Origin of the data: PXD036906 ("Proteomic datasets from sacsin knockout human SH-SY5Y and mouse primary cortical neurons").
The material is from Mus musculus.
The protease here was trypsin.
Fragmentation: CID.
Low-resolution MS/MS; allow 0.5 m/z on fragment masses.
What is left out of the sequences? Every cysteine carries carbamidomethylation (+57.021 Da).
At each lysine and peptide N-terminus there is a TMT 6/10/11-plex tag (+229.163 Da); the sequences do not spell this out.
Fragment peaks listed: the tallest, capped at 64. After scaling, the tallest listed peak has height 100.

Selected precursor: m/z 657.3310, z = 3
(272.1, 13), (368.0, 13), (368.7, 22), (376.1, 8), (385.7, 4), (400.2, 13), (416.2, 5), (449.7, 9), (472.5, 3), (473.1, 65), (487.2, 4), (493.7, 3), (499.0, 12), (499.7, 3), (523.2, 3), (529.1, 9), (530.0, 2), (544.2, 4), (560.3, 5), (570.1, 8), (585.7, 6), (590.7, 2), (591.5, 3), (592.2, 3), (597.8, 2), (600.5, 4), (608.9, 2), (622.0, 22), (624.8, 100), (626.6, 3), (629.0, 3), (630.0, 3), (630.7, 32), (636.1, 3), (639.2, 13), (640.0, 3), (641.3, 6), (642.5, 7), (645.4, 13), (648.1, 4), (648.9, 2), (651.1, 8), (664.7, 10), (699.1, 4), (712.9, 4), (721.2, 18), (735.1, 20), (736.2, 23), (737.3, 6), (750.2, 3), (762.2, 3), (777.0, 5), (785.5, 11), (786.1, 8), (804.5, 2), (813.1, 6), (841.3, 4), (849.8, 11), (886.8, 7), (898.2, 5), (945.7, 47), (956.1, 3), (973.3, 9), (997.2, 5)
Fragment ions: 721.2 is b10++; 400.2 is y3; 272.1 is y2; 849.8 is b12++; 664.7 is b9++; 529.1 is y4; 449.7 is b5++; 973.3 is y8; 786.1 is b11++; 641.3 is b3; 416.2 is b1; 487.2 is y8++; 530.0 is y4 iso1
Possible sequences:
#1 WPQEQVCNGLEQPR (99%)
Modifications: only the fixed ones
Elemental formula: C82[13C]4H133N24[15N]O26S
Mass error: +1.7 ppm
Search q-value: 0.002
Protein match: Amyloid-beta A4 precursor protein-binding family A member 2 (Apba2, P98084)
Neutral mass: 1968.971 Da
Order not fixed by the main ion series: P2-Q3, E4-Q5, C7-G9, P13-R14